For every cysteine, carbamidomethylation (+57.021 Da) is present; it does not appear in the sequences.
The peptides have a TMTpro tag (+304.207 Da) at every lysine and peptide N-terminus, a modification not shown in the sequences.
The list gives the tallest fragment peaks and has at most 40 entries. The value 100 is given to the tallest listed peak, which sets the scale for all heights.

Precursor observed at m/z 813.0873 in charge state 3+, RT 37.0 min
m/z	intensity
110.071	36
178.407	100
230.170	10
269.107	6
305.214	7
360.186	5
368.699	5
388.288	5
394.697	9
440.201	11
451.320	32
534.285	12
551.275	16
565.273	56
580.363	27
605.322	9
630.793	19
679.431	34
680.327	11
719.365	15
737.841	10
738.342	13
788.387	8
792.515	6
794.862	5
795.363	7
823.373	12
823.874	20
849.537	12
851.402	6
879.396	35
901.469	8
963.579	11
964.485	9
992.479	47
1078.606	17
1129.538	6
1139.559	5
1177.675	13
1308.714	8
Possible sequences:
#1 NDANCIHMVDNGIVEK | confident, 99%
Formula: C90[13C]14H171N25[15N]4O33S2
Error: +0.6 ppm
Intensity explained: 73%
Bond coverage: 14 of 15
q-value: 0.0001
Taxon: Homo sapiens
Neutral mass: 2436.240 Da
Order taken from the database: N1-D2
Matched peaks: 451.320 = y1 +K | 580.363 = y2 +E | 679.431 = y3 +V | 792.515 = y4 +I | 849.537 = y5 +G | 963.579 = y6 +N | 1078.606 = y7 +D | 1177.675 = y8 +V | 1308.714 = y9 +M | 534.285 = b2 +ND | 605.322 = b3 +A | 719.365 = b4 +N | 879.396 = b5 +C | 992.479 = b6 +I | 1129.538 = b7 +H | 565.273 = b7 2+ | 630.793 = b8 2+ +M | 680.327 = b9 2+ +V | 737.841 = b10 2+ +D | 794.862 = b11 2+ +N | 823.373 = b12 2+ +G | 851.402 = a5 | 964.485 = a6 | 269.107 = internal-HM | 110.071 = imm(H) | 305.214 = tag ion | 738.342 = b10 2+ isotope | 795.363 = b11 2+ isotope | 823.874 = b12 2+ isotope

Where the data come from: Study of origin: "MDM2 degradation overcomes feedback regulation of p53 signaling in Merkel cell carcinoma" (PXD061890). Source species: Homo sapiens. The protease used was trypsin. Instrument: Orbitrap Fusion Lumos; fragmentation: HCD.